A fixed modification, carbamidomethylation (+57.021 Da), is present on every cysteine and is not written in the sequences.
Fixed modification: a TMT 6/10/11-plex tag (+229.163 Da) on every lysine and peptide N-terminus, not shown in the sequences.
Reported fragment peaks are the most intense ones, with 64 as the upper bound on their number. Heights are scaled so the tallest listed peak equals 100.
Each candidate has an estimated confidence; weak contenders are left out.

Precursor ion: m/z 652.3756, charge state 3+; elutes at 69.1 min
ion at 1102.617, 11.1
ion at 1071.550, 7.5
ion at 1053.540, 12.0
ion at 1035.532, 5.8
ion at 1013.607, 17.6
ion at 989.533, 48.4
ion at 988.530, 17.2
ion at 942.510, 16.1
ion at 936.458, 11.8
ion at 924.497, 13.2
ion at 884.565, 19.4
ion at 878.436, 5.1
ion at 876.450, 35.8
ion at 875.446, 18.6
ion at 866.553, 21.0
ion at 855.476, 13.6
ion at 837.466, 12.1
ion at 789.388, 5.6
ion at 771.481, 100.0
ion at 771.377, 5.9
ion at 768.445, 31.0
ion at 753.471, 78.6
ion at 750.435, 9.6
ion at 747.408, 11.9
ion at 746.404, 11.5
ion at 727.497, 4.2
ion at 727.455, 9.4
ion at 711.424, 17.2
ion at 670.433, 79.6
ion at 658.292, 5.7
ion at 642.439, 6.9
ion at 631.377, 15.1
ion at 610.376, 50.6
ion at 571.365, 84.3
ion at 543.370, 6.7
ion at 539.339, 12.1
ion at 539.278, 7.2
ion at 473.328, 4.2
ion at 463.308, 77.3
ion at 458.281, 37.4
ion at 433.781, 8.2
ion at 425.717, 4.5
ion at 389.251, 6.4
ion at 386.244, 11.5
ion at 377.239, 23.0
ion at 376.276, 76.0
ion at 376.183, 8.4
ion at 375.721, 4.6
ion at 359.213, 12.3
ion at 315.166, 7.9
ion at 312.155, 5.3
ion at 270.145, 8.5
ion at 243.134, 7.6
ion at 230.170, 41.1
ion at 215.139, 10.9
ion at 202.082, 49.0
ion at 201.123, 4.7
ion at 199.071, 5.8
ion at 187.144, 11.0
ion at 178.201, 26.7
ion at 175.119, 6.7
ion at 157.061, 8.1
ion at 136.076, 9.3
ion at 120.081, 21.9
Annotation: 376.28 -> y1, 463.31 -> y2, 610.38 -> y3, 711.42 -> y4, 768.45 -> y5, 855.48 -> y6, 942.51 -> y7, 1071.55 -> y8, 359.21 -> b1, 458.28 -> b2, 571.37 -> b3, 670.43 -> b4, 771.48 -> b5, 884.57 -> b6, 1013.61 -> b7, 750.44 -> y5-H2O, 375.72 -> y5-H2O^2, 837.47 -> y6-H2O, 924.50 -> y7-H2O, 1053.54 -> y8-H2O, 753.47 -> b5-H2O, 866.55 -> b6-H2O, 543.37 -> a3, 642.44 -> a4, 187.14 -> int. TI-CO, 201.12 -> int. VT, 215.14 -> int. TI, 243.13 -> int. IE, 120.08 -> imm F, 230.17 -> intact tag
ID: EVLVTIESSGTFSK (99%)
Formula: C82[13C]8H149N17[15N]2O28
Calculated mass: 1954.1029 Da
Intensity explained: 67%
Backbone bonds with an ion: 13 of 13
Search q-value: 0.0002
From protein: Pregnancy zone protein (Pzp, Q61838)
Protein's organism: Mus musculus
Neutral mass: 1954.105 Da
Order not shown by the fragments: none

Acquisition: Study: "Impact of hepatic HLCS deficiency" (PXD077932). The sample was obtained from Mus musculus. Sample conditions: run type: fraction series; material: liver; genotype: Hlcs floxed; time: 24 h fasted; tmt mix: eGFP-injected control and iCre-injected Hlcs liver knockout; fraction: 7. Digestion protease: trypsin. Note that the data were acquired on Orbitrap Fusion Lumos with HCD fragmentation.